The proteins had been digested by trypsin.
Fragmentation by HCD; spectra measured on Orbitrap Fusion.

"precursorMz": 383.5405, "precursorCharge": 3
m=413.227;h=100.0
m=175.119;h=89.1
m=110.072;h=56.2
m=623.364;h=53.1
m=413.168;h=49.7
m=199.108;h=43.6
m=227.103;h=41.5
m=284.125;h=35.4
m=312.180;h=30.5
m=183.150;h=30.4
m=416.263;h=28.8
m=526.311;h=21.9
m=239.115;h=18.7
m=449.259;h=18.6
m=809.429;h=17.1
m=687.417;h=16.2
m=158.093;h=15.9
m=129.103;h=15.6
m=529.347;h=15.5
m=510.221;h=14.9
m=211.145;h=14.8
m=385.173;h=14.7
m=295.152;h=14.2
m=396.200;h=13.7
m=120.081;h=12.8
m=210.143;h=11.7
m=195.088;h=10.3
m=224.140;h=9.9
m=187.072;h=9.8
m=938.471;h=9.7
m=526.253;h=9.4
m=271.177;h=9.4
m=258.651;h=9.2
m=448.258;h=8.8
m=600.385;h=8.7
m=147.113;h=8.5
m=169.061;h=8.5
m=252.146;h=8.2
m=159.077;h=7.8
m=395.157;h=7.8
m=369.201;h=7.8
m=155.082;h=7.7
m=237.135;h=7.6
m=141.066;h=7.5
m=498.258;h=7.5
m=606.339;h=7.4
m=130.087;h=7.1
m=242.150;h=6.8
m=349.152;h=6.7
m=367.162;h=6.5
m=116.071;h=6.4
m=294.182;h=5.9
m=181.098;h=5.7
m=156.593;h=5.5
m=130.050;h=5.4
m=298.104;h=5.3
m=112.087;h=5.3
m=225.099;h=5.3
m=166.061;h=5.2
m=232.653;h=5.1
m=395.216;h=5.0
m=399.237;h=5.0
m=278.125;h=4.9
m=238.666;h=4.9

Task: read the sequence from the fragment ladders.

Precursor m/z 383.5405 at 3+ works out to 1147.600 Da neutral mass.

y-ion ladder, read starting at the C-terminus, from H2O plus a proton (19.018):
y1 175.119: +156.101 = R
y2 312.180: +137.061 = H
y3 413.227: +101.047 = T
y4 526.311: +113.084 = L/I
y5 623.364: +97.053 = P
y(n) 809.429: +186.065 = a gap that fits W, or A + D, or E + G (order open)
y(n) 938.471: +129.042 = E
From the end of the y ladder to the whole peptide (MH+): 210.14 = a gap that fits L/I + P (order open)

b ions read from the N-terminal end; the starting point is a proton (1.007):
b2 211.145: +210.138 = a gap that fits L/I + P (order open)
b(n) 526.253: +315.108 = a gap that fits E + W (order open)

So far the sequence reads (210.138 Da)E(186.065 Da)PLTHR, with masses in place of the unread parts. Leu and Ile weigh the same, so both are written L.

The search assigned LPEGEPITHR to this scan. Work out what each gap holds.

The gap of 210.138 is LP, calculated 210.137.
The gap of 186.065 is GE, calculated 186.064.
Its calculated mass is 1147.599 Da, and the precursor gives 1147.600.

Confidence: 99%
Fragment assignments:
mz,ion
110.072,imm H
112.087,imm R-NH3
156.593,y2++
158.093,y1-NH3
159.077,int(EG-CO)
169.061,int(EG-H2O)
175.119,y1
183.150,a2
187.072,int(EG)
199.108,int(PE-CO)
211.145,b2
227.103,int(PE)
239.115,int(TH)
284.125,int(PEG)
295.152,y2-NH3
312.180,y2
395.216,y3-H2O
396.200,y3-NH3
413.168,int(PEGE)
413.227,y3
498.258,a5
510.221,int(PEGEP)
526.253,b5
526.311,y4
606.339,y5-NH3
623.364,y5
809.429,y7
938.471,y8
Probably mixed in: KVVHSALGALR, charge 3, m/z 384.24; its peaks: y4 416.263, y5 529.347, y6 600.385, y7 687.417